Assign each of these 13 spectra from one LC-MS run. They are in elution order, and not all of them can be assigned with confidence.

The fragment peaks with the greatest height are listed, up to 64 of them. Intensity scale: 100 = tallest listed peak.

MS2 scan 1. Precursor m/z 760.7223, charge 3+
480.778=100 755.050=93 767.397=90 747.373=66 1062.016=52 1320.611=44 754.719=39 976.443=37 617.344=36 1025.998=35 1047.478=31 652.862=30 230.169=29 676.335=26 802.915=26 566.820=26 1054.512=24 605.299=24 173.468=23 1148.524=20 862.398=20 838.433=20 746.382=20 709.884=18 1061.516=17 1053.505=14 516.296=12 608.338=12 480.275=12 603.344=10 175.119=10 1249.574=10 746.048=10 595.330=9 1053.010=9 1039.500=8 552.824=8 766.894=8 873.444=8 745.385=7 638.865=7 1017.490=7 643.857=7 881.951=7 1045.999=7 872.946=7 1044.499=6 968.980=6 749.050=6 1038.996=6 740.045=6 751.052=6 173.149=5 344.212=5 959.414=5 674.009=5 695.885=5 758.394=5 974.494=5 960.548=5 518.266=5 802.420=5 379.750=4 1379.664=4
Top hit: (+229.16)-NK(+229.16)SD(+57.02)ATTANDAASANASR (moderate)
Precursor neutral mass: 2279.145 Da
Identified fragments: [(175.12, "y1"), (230.17, "tag ion"), (344.21, "b1"), (480.78, "b4²⁺"), (516.30, "b5²⁺"), (518.27, "y5"), (566.82, "b6²⁺"), (605.30, "y6"), (608.34, "b7-H2O²⁺"), (617.34, "b7²⁺"), (643.86, "b8-H2O²⁺"), (652.86, "b8²⁺"), (676.34, "y7"), (709.88, "b9²⁺"), (747.37, "y8"), (754.72, "precursor-H2O³⁺"), (755.05, "precursor-NH3³⁺"), (758.39, "b10-H2O²⁺"), (767.40, "b10²⁺"), (802.92, "b11²⁺"), (838.43, "b12²⁺"), (862.40, "y9"), (872.95, "b13-H2O²⁺"), (873.44, "b13-NH3²⁺"), (881.95, "b13²⁺"), (959.41, "y10-NH3"), (960.55, "b4"), (968.98, "y17²⁺"), (974.49, "b15²⁺"), (976.44, "y10"), (1047.48, "y11"), (1148.52, "y12"), (1249.57, "y13"), (1320.61, "y14")]

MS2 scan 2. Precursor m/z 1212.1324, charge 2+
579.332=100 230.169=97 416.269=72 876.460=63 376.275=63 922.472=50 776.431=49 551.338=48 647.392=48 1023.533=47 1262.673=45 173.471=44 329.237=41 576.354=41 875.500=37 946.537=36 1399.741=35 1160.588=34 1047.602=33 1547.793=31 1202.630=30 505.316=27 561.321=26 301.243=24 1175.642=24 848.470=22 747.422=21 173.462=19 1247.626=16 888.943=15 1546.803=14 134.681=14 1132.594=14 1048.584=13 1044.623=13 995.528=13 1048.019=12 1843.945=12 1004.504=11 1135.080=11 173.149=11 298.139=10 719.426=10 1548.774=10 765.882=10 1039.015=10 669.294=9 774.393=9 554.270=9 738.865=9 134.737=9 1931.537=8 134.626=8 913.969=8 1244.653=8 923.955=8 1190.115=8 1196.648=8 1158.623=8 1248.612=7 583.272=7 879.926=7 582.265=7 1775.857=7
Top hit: (+229.16)-VSYPAEFHSQTAVEAAEK(+229.16) isolated at M+1 (very strong)
Molecular formula: C103[13C]8H170N24[15N]2O34
Bonds covered: 15 of 17
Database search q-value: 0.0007
Precursor neutral mass: 2422.250 Da (M+1 peak)
Identified fragments: [(230.17, "tag ion"), (298.14, "internal PAE"), (301.24, "a1"), (329.24, "b1"), (376.28, "y1"), (416.27, "b2"), (505.32, "y2"), (551.34, "a3"), (561.32, "b3-H2O"), (576.35, "y3"), (579.33, "b3"), (582.27, "internal PAEFH"), (583.27, "internal PAEFH 13C"), (647.39, "y4"), (669.29, "internal PAEFHS"), (719.43, "a5"), (738.87, "b11²⁺"), (747.42, "b5"), (774.39, "b12²⁺"), (776.43, "y5"), (848.47, "a6"), (875.50, "y6"), (876.46, "b6"), (879.93, "b14-NH3²⁺"), (922.47, "y15²⁺"), (923.96, "b15²⁺"), (946.54, "y7"), (1023.53, "b7"), (1039.02, "y17-NH3²⁺"), (1132.59, "a8"), (1158.62, "y9-NH3"), (1160.59, "b8"), (1175.64, "y9"), (1202.63, "precursor-H2O²⁺"), (1244.65, "y10-H2O"), (1247.63, "b9"), (1262.67, "y10"), (1399.74, "y11"), (1546.80, "y12"), (1547.79, "y12 13C"), (1775.86, "b14"), (1843.95, "y15")]

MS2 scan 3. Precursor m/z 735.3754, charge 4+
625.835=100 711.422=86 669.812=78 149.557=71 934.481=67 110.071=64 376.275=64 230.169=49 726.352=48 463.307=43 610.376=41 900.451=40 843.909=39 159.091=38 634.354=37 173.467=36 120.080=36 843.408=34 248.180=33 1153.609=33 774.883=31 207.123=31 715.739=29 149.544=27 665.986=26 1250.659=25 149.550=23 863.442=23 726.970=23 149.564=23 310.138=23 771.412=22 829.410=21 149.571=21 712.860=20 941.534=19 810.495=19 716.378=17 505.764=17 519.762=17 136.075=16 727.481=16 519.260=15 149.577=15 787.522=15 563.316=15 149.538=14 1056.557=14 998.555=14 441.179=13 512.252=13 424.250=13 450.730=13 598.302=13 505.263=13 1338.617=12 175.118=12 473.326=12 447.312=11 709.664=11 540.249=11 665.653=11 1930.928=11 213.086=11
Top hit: (+229.16)-FWAHEHWDLPHPPDMVTFSK(+229.16) isolated at M+3 (very strong)
Molecular formula: C134[13C]8H197N31[15N]2O33S
Bonds covered: 17 of 19
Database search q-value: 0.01
Precursor neutral mass: 2937.472 Da (M+3 peak)
Identified fragments: [(110.07, "immonium H"), (120.08, "immonium F"), (159.09, "immonium W"), (213.09, "internal PD"), (230.17, "tag ion"), (310.14, "internal PPD"), (376.28, "y1"), (441.18, "internal PPDM"), (450.73, "b5²⁺"), (463.31, "y2"), (512.25, "internal WDLP"), (519.26, "b6²⁺"), (519.76, "b6²⁺ 13C"), (540.25, "internal PPDMV"), (563.32, "b2"), (610.38, "y3"), (625.84, "y9²⁺"), (634.35, "b3"), (665.65, "b14³⁺"), (665.99, "b14³⁺ 13C"), (669.81, "b8²⁺"), (711.42, "y4"), (726.35, "b9²⁺"), (771.41, "b4"), (774.88, "b10²⁺"), (810.50, "y5"), (843.41, "b11²⁺"), (843.91, "b11²⁺ 13C"), (900.45, "b5"), (941.53, "y6"), (1056.56, "y7"), (1153.61, "y8"), (1250.66, "y9"), (1338.62, "b8")]

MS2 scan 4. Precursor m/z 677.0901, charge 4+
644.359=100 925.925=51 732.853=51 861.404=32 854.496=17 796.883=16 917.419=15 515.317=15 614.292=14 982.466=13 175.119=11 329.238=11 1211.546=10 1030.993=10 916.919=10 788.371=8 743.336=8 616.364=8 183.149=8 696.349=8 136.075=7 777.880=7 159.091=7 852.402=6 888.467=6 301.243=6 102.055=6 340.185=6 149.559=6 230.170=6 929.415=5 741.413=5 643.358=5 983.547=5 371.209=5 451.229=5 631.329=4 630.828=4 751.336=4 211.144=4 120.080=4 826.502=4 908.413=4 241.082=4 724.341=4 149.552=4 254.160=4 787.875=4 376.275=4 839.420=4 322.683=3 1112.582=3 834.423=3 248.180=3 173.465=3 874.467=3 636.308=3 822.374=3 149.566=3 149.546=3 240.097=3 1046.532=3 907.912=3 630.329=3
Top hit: (+229.16)-VWEPLEEQPRPGQWEYFER isolated at M+1 (very strong)
Molecular formula: C123[13C]4H179N30[15N]O35
Bonds covered: 14 of 18
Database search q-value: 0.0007
Precursor neutral mass: 2704.331 Da (M+1 peak)
Identified fragments: [(102.06, "immonium E"), (120.08, "immonium F"), (136.08, "immonium Y"), (159.09, "immonium W"), (175.12, "y1"), (183.15, "internal PL-CO"), (211.14, "internal PL"), (230.17, "tag ion"), (254.16, "internal PR"), (301.24, "a1"), (329.24, "b1"), (340.19, "internal EPL"), (451.23, "y3"), (515.32, "b2"), (614.29, "y4"), (616.36, "a3"), (644.36, "b3"), (724.34, "y11-NH3²⁺"), (732.85, "y11²⁺"), (741.41, "b4"), (743.34, "y5"), (787.88, "y12-H2O²⁺"), (788.37, "y12-NH3²⁺"), (796.88, "y12²⁺"), (826.50, "a5"), (852.40, "y13-H2O²⁺"), (854.50, "b5"), (861.40, "y13²⁺"), (888.47, "b13²⁺"), (916.92, "y14-H2O²⁺"), (917.42, "y14-NH3²⁺"), (925.93, "y14²⁺"), (929.42, "y6"), (982.47, "y15²⁺"), (983.55, "b6"), (1030.99, "y16²⁺"), (1112.58, "b7"), (1211.55, "y9")]

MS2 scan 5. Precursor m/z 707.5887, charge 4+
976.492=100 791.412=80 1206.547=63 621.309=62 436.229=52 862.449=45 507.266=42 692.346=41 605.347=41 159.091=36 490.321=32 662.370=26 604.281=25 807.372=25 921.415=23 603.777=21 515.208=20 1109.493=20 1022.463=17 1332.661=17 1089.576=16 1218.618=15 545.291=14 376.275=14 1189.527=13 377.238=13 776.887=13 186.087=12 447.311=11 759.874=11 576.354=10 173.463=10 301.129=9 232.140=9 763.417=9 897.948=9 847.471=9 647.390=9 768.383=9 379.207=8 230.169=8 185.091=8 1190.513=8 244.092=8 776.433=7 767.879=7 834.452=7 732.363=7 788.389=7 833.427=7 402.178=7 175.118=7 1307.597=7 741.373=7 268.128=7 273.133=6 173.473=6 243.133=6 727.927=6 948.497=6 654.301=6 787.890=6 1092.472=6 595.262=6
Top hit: (+229.16)-FIN(+0.98)GEANIENWTPSTNDANAGFGR isolated at M+2 (strong)
Molecular formula: C120[13C]4H182N33[15N]O42
Bonds covered: 23 of 23
Precursor neutral mass: 2826.326 Da (M+2 peak)
Identified fragments: [(159.09, "immonium W"), (175.12, "y1"), (185.09, "internal PS"), (186.09, "internal AN"), (230.17, "tag ion"), (232.14, "y2"), (243.13, "internal IE"), (244.09, "internal EN"), (273.13, "internal NW-CO"), (301.13, "internal NW"), (377.24, "b1"), (379.21, "y3"), (402.18, "internal NWT"), (436.23, "y4"), (490.32, "b2"), (507.27, "y5"), (515.21, "internal PSTND"), (595.26, "y12-NH3²⁺"), (603.78, "y12²⁺"), (604.28, "y6-NH3"), (605.35, "b3"), (621.31, "y6"), (654.30, "y13²⁺"), (662.37, "b4"), (692.35, "y7"), (763.42, "a5"), (791.41, "b5"), (807.37, "y8"), (834.45, "a6"), (862.45, "b6"), (921.42, "y9"), (948.50, "a7"), (976.49, "b7"), (1022.46, "y10"), (1089.58, "b8"), (1092.47, "y11-NH3"), (1109.49, "y11"), (1189.53, "y12-NH3"), (1206.55, "y12"), (1218.62, "b9"), (1307.60, "y13"), (1332.66, "b10")]

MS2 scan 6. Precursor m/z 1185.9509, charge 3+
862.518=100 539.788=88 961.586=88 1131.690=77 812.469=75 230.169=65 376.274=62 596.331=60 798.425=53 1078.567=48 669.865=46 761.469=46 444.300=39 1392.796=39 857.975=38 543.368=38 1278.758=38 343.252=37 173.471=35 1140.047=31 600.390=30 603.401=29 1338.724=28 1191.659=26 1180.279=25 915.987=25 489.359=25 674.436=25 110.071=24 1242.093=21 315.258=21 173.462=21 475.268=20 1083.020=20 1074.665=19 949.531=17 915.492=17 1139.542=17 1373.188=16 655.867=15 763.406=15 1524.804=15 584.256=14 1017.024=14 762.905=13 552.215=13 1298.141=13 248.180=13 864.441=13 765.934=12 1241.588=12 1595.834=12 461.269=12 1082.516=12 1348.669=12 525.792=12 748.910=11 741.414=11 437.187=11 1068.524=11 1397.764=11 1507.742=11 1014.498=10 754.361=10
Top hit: (+229.16)-ITVGPDHELFWAMN(+0.98)GAGHNFGIVTSANIK(+229.16) (strong)
Molecular formula: C156[13C]8H249N39[15N]2O45S
Precursor mass error: -2.2 ppm
Bonds covered: 24 of 28
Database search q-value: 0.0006
Precursor neutral mass: 3554.831 Da
Identified fragments: [(110.07, "immonium H"), (230.17, "tag ion"), (315.26, "a1"), (343.25, "b1"), (376.27, "y1"), (444.30, "b2"), (475.27, "b7²⁺"), (489.36, "y2"), (539.79, "b8²⁺"), (543.37, "b3"), (596.33, "b9²⁺"), (600.39, "b4"), (603.40, "y3"), (669.87, "b10²⁺"), (674.44, "y4"), (761.47, "y5"), (762.91, "b11²⁺"), (763.41, "b11²⁺ 13C"), (798.43, "b12²⁺"), (812.47, "b6"), (857.98, "y15²⁺"), (862.52, "y6"), (915.49, "y16²⁺"), (915.99, "y16²⁺ 13C"), (949.53, "b7"), (961.59, "y7"), (1074.67, "y8"), (1078.57, "b8"), (1082.52, "b18²⁺"), (1083.02, "b18²⁺ 13C"), (1131.69, "y9"), (1139.54, "b19²⁺"), (1140.05, "b19²⁺ 13C"), (1180.28, "precursor-NH3³⁺"), (1191.66, "b9"), (1241.59, "b21²⁺"), (1242.09, "b21²⁺ 13C"), (1278.76, "y10"), (1298.14, "b22²⁺"), (1338.72, "b10"), (1392.80, "y11"), (1524.80, "b11"), (1595.83, "b12")]

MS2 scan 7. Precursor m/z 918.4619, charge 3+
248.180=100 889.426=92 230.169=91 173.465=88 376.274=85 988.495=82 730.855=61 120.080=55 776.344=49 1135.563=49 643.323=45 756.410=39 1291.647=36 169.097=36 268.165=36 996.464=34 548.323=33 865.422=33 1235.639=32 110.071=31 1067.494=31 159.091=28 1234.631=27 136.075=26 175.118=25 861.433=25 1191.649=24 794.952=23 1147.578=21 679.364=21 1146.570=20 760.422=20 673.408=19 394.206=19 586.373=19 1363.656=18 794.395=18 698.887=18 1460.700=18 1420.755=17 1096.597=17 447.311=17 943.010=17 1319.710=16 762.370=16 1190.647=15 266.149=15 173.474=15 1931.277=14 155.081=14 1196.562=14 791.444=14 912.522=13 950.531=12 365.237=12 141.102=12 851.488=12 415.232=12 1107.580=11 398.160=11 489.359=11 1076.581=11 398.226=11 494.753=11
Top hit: (+229.16)-C(+57.02)EEAGIVFVGPPAQAMADMGDK(+229.16) isolated at M+2 (strong)
Molecular formula: C113[13C]8H193N27[15N]2O37S3
Bonds covered: 14 of 21
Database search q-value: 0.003
Precursor neutral mass: 2752.364 Da (M+2 peak)
Identified fragments: [(120.08, "immonium F"), (141.10, "internal PA-CO"), (155.08, "internal GP"), (169.10, "internal PA"), (230.17, "tag ion"), (266.15, "y3-NH3²⁺"), (376.27, "y1"), (394.21, "internal PPAQ"), (548.32, "y3"), (679.36, "y4"), (730.86, "y12²⁺"), (776.34, "b5"), (794.40, "y5"), (861.43, "a6"), (865.42, "y6"), (889.43, "b6"), (988.50, "b7"), (996.46, "y7"), (1067.49, "y8"), (1135.56, "b8"), (1234.63, "b9"), (1235.64, "b9 13C"), (1291.65, "b10"), (1363.66, "y11"), (1460.70, "y12")]

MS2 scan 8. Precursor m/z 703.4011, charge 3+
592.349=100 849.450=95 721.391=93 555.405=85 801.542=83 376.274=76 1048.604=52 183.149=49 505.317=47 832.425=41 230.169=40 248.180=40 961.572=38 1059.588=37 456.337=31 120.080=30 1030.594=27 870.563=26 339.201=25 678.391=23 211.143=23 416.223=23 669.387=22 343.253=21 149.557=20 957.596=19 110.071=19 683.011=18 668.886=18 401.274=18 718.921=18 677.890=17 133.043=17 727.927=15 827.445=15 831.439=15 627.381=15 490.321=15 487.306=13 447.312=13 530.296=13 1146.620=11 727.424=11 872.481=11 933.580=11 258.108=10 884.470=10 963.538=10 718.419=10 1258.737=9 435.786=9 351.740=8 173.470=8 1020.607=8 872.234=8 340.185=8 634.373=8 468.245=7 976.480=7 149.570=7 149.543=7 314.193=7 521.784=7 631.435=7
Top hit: (+229.16)-IIVFVC(+57.02)SPIQESEK(+229.16) isolated at M+1 (very strong)
Molecular formula: C90[13C]8H161N19[15N]2O27S
Bonds covered: 11 of 13
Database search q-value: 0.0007
Precursor neutral mass: 2107.181 Da (M+1 peak)
Identified fragments: [(120.08, "immonium F"), (133.04, "immonium C(cam)"), (183.15, "internal PI-CO"), (211.14, "internal PI"), (230.17, "tag ion"), (258.11, "internal QE"), (339.20, "internal PIQ"), (343.25, "b1"), (376.27, "y1"), (416.22, "y5-H2O²⁺"), (456.34, "b2"), (468.25, "internal PIQE"), (487.31, "y2-H2O"), (505.32, "y2"), (521.78, "y7-NH3²⁺"), (530.30, "y7²⁺"), (555.41, "b3"), (592.35, "y3"), (721.39, "y4"), (801.54, "b5"), (831.44, "y5-H2O"), (832.43, "y5-NH3"), (849.45, "y5"), (933.58, "a6"), (961.57, "b6"), (1020.61, "a7"), (1030.59, "b7-H2O"), (1048.60, "b7"), (1059.59, "y7"), (1146.62, "y8"), (1258.74, "b9")]

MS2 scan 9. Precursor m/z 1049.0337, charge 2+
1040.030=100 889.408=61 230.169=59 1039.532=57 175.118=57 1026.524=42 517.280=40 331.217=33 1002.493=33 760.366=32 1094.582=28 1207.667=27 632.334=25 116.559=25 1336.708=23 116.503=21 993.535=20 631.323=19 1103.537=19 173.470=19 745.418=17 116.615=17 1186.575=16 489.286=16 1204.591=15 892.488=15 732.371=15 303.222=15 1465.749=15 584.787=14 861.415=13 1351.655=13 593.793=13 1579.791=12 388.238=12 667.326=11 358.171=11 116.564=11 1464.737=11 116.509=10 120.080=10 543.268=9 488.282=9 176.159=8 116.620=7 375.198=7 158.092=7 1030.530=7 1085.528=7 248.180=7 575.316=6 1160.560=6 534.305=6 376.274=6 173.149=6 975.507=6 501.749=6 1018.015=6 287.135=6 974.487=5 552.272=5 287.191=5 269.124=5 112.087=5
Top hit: (+229.16)-TGENEELTTFLGSLAER isolated at M+1 (very strong)
Molecular formula: C87[13C]4H147N22[15N]O33
Bonds covered: 15 of 16
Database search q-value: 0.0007
Precursor neutral mass: 2096.053 Da (M+1 peak)
Identified fragments: [(112.09, "immonium R-NH3"), (120.08, "immonium F"), (158.09, "y1-NH3"), (175.12, "y1"), (230.17, "tag ion"), (287.14, "y2-NH3"), (303.22, "a1"), (331.22, "b1"), (358.17, "y3-NH3"), (375.20, "y3"), (388.24, "b2"), (488.28, "y4"), (489.29, "a3"), (517.28, "b3"), (575.32, "y5"), (631.32, "b4"), (632.33, "y6"), (732.37, "a5"), (745.42, "y7"), (760.37, "b5"), (861.42, "a6"), (889.41, "b6"), (892.49, "y8"), (993.54, "y9"), (1002.49, "b7"), (1039.53, "precursor-H2O²⁺"), (1040.03, "precursor-NH3²⁺"), (1085.53, "b8-H2O"), (1094.58, "y10"), (1103.54, "b8"), (1186.58, "b9-H2O"), (1204.59, "b9"), (1207.67, "y11"), (1336.71, "y12"), (1351.66, "b10"), (1464.74, "b11"), (1465.75, "y13"), (1579.79, "y14")]

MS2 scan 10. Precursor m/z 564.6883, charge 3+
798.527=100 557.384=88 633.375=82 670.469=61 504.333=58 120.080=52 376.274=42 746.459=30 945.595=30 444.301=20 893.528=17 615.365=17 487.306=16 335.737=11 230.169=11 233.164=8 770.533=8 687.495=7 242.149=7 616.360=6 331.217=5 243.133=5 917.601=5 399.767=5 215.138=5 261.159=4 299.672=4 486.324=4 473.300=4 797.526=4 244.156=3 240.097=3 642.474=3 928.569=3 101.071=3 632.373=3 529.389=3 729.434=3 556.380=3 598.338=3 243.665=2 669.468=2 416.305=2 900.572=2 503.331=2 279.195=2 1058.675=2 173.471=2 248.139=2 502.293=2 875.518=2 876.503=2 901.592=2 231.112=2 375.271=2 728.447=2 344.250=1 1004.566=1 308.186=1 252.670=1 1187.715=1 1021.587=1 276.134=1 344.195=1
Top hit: (+229.16)-TILLQFLEQK(+229.16) isolated at M+1 (very strong)
Molecular formula: C74[13C]8H137N15[15N]2O20
Bonds covered: 9 of 9
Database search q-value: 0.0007
Precursor neutral mass: 1691.043 Da (M+1 peak)
Identified fragments: [(101.07, "immonium Q"), (120.08, "immonium F"), (215.14, "internal LE-CO"), (230.17, "tag ion"), (233.16, "internal FL-CO"), (242.15, "internal LQ"), (243.13, "internal LE"), (244.16, "y2-NH3²⁺"), (248.14, "internal QF-CO"), (252.67, "y2²⁺"), (261.16, "internal FL"), (276.13, "internal QF"), (308.19, "y3-H2O²⁺"), (331.22, "b1"), (376.27, "y1"), (416.31, "a2"), (444.30, "b2"), (486.32, "y2-H2O"), (487.31, "y2-NH3"), (502.29, "y6-H2O²⁺"), (504.33, "y2"), (529.39, "a3"), (557.38, "b3"), (615.37, "y3-H2O"), (633.38, "y3"), (642.47, "a4"), (670.47, "b4"), (728.45, "y4-H2O"), (729.43, "y4-NH3"), (746.46, "y4"), (770.53, "a5"), (798.53, "b5"), (875.52, "y5-H2O"), (876.50, "y5-NH3"), (893.53, "y5"), (917.60, "a6"), (928.57, "b6-NH3"), (945.60, "b6"), (1004.57, "y6-NH3"), (1021.59, "y6"), (1058.68, "b7"), (1187.72, "b8")]

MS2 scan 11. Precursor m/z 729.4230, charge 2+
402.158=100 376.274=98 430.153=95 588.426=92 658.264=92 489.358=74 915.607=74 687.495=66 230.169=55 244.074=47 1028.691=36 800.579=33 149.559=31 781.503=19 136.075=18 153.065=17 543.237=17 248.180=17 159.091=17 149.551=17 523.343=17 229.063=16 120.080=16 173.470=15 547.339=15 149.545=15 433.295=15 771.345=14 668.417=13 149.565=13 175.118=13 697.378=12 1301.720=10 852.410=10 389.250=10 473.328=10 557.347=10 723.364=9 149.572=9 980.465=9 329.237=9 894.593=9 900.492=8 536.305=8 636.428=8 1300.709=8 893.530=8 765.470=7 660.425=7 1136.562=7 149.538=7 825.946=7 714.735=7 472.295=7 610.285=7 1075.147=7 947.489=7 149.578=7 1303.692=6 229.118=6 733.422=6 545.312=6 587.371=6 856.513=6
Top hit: (+229.16)-VIDIWPDLTR isolated at M+1 (weak)
Precursor neutral mass: 1456.831 Da (M+1 peak)
Identified fragments: [(159.09, "immonium W"), (175.12, "y1"), (230.17, "tag ion"), (329.24, "b1"), (389.25, "y3"), (557.35, "b3"), (856.51, "b5"), (900.49, "y7")]

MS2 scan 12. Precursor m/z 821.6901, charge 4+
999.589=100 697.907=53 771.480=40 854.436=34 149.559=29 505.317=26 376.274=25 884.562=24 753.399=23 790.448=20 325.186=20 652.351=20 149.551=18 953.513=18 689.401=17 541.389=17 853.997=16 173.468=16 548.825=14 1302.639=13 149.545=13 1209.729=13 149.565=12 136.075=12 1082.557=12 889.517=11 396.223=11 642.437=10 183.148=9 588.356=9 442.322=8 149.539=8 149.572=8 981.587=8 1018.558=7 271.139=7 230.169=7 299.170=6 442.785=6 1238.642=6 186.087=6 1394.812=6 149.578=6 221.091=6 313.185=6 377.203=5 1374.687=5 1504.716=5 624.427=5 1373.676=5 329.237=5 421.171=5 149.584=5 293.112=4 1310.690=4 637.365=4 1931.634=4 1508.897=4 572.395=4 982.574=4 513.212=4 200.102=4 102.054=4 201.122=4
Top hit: (+229.16)-VLVTEIDPINALQAAMAGYEVTTM(+15.99)EK(+229.16) isolated at M+2 (very strong)
Molecular formula: C139[13C]8H243N31[15N]2O46S2
Bonds covered: 18 of 25
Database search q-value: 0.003
Precursor neutral mass: 3282.731 Da (M+2 peak)
Identified fragments: [(102.05, "immonium E"), (136.08, "immonium Y"), (186.09, "internal NA"), (200.10, "internal QA"), (201.12, "internal VT"), (221.09, "internal GY"), (230.17, "tag ion"), (271.14, "internal QAA"), (293.11, "internal YE"), (299.17, "internal INA"), (313.19, "internal ALQ"), (325.19, "internal PIN"), (329.24, "b1"), (376.27, "y1"), (377.20, "y4²⁺"), (396.22, "internal PINA"), (421.17, "internal AGYE"), (442.32, "b2"), (505.32, "y2"), (541.39, "b3"), (588.36, "y3-CH4SO"), (624.43, "b4-H2O"), (637.37, "internal PINALQ"), (642.44, "b4"), (652.35, "y3"), (689.40, "y4-CH4SO"), (753.40, "y4"), (771.48, "b5"), (790.45, "y5-CH4SO"), (884.56, "b6"), (889.52, "y6-CH4SO"), (953.51, "y6"), (981.59, "b7-H2O"), (999.59, "b7"), (1018.56, "y7-CH4SO"), (1082.56, "y7"), (1209.73, "b9"), (1238.64, "y9-CH4SO"), (1302.64, "y9"), (1373.68, "y10"), (1374.69, "y10 13C"), (1394.81, "b11"), (1504.72, "y11")]

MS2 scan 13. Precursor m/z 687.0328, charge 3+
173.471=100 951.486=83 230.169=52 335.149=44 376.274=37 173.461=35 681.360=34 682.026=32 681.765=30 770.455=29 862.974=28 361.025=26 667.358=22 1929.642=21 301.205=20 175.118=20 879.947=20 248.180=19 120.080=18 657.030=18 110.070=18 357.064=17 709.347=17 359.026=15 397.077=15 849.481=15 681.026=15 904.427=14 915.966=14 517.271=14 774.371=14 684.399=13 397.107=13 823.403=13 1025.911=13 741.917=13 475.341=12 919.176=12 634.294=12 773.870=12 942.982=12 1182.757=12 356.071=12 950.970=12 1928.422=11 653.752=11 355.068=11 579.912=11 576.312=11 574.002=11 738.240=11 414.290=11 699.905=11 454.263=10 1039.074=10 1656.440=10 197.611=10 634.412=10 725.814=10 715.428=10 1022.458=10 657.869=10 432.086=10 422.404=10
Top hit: unassigned
Precursor neutral mass: 2058.077 Da

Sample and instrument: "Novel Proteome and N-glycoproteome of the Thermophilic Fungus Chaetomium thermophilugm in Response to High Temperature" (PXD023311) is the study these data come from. Derived from Thermochaetoides thermophila. Sample conditions: strain: CGMCC 3.17990; material: mycelium; medium: CCM medium; time: 3 days growth; temperature: 30, 50 and 55 °C mixed in one TMT set; fraction: 12. The proteins underwent trypsin digestion. Spectra were acquired by HCD fragmentation; the instrument was Q Exactive Plus.